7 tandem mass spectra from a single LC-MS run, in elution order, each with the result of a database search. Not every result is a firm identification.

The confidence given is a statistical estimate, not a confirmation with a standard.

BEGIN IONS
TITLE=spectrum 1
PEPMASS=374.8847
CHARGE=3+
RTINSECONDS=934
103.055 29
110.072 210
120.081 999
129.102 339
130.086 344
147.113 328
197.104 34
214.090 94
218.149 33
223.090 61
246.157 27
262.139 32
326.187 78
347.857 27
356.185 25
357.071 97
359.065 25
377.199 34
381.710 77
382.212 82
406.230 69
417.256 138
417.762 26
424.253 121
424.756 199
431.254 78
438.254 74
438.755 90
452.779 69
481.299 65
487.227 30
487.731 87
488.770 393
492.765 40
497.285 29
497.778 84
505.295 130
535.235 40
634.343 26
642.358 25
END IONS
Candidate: GRPRPSPLDK, 0.65
Observed mass: 1121.632 Da
Explained peaks:
147.113 y1
262.139 y2
326.187 b6++
431.254 b8++
488.770 b9++
129.102 y1-H2O
130.086 y1-NH3
197.104 b2-NH3
634.343 b6-NH3

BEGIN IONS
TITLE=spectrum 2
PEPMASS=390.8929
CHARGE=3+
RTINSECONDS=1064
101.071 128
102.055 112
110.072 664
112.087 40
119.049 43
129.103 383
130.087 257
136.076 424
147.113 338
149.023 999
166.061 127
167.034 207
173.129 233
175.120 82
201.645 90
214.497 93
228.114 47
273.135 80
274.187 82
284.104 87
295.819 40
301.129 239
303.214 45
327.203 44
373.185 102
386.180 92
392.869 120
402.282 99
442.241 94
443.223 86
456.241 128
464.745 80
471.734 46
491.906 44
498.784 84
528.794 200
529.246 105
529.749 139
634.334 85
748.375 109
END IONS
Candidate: no reliable match
Observed mass: 1169.657 Da

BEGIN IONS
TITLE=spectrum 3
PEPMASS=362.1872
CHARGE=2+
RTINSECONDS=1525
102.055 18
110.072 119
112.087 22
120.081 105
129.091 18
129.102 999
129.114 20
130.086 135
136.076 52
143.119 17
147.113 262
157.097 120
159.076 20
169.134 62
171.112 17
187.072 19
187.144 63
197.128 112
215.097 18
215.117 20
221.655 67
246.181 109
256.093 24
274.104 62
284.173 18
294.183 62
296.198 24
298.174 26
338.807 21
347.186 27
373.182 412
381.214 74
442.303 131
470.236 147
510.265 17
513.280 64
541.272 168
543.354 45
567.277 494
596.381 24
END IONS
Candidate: GVGESFK, 0.90
Modifications: none; Chemical formula: C32H50N8O11; Calculated mass: 722.3599 Da; Observed mass: 722.360 Da
Explained peaks:
147.113 y1
294.183 y2
381.214 y3
510.265 y4
567.277 y5
157.097 b2
130.086 y1-NH3
129.102 a2
159.076 internal GE-CO
187.072 internal GE
256.093 internal GES-H2O
274.104 internal GES
102.055 imm E
120.081 imm F

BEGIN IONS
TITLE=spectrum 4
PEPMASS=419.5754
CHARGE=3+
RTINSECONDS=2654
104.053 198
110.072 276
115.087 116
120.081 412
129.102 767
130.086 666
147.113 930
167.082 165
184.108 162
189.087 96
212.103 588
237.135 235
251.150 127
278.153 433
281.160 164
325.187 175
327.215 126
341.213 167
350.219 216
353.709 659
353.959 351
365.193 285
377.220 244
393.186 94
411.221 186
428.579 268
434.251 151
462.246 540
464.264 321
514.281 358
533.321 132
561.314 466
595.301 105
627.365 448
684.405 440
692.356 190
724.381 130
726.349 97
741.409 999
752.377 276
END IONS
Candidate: DTLQRHFLVK, 0.50
Observed mass: 1255.704 Da
Explained peaks:
147.113 y1
129.102 y1-H2O
130.086 y1-NH3
189.087 a2
110.072 imm H
120.081 imm F

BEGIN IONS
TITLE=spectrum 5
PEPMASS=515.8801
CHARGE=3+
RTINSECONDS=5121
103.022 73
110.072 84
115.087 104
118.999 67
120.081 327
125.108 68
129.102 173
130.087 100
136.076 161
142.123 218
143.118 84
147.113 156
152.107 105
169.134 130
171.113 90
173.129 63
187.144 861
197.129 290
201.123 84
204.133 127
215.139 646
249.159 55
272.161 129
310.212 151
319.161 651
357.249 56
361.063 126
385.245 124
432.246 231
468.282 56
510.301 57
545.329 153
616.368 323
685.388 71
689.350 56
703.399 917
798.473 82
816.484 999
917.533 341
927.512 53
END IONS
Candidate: none found
Observed mass: 1544.618 Da
Some peaks fit a peptide that may have been co-isolated: LTLSALLDGK (2+, m/z 515.81): y1 147.113, y2 204.133, b2 215.139, y3 319.161, y4 432.246, y5 545.329, y6 616.368, y7 703.399, y8 816.484, y9 917.533

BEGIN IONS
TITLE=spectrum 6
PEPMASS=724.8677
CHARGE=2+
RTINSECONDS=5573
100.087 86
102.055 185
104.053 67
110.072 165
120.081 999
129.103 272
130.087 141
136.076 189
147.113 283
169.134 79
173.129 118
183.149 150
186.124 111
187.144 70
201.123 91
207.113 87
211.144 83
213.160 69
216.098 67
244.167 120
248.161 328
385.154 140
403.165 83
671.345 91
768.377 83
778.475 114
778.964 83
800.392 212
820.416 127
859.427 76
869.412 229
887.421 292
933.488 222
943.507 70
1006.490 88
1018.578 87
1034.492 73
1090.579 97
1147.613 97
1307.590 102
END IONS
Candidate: unknown
Observed mass: 1447.721 Da

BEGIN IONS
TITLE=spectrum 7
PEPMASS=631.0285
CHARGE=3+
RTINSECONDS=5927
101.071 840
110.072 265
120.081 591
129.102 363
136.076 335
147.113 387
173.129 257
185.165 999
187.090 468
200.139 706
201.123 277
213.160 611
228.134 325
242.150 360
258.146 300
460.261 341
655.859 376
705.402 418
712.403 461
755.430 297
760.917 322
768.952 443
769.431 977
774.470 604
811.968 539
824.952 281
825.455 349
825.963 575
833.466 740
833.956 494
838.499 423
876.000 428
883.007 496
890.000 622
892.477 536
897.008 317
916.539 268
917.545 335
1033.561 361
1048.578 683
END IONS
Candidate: unidentified
Observed mass: 1890.064 Da

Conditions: This sample is of Mus musculus origin. Recorded for this sample: strain: C57BL/10J; extract: SDS lysate, MED FASP LysC and trypsin digest. Proteolysis: trypsin. The spectra come from Q Exactive HF, and fragmentation was by HCD.